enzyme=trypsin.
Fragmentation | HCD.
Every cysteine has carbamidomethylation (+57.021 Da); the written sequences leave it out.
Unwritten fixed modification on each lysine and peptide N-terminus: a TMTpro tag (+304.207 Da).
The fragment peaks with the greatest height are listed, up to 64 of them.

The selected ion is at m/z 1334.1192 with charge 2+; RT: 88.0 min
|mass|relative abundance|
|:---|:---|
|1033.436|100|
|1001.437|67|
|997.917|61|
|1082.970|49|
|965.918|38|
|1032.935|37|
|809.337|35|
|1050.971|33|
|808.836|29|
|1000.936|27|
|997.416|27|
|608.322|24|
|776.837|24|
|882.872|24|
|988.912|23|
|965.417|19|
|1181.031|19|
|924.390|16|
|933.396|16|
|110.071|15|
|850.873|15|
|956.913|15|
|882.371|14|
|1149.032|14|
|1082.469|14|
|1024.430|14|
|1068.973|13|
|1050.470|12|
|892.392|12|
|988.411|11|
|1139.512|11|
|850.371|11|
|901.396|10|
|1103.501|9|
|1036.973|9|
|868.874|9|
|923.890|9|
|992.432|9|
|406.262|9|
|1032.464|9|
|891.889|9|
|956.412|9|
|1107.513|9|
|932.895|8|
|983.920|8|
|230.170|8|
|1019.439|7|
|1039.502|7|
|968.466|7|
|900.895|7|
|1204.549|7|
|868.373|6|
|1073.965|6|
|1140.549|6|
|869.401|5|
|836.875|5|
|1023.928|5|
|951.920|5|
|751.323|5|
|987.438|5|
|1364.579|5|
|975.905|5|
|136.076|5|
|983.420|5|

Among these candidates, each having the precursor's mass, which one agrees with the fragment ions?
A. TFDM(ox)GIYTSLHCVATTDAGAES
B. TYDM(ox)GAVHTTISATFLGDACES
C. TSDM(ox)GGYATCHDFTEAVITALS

TSDM(ox)GGYATCHDFTEAVITALS, labeled C. Ion types: b and y; matched: 2 for A, 2 for B and 14 for C.

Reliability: 99%
Annotation: 110.071 = imm. H; 136.076 = imm. Y; 406.262 = b1; 608.322 = b3; 751.323 = b11++; 808.836 = b12++; 809.337 = b12++ iso1; 869.401 = b6; 882.371 = b13++; 882.872 = b13++ iso1; 923.890 = b14-H2O++; 924.390 = b14-H2O++ iso1; 932.895 = b14++; 933.396 = b14++ iso1; 968.466 = b7-CH4SO; 988.411 = b15-H2O++; 988.912 = b15-H2O++ iso1; 997.416 = b15++; 997.917 = b15++ iso1; 1023.928 = b16-H2O++; 1032.464 = b7; 1032.935 = b16++; 1039.502 = b8-CH4SO; 1082.469 = b17++; 1103.501 = b8; 1140.549 = b9-CH4SO; 1204.549 = b9; 1364.579 = b10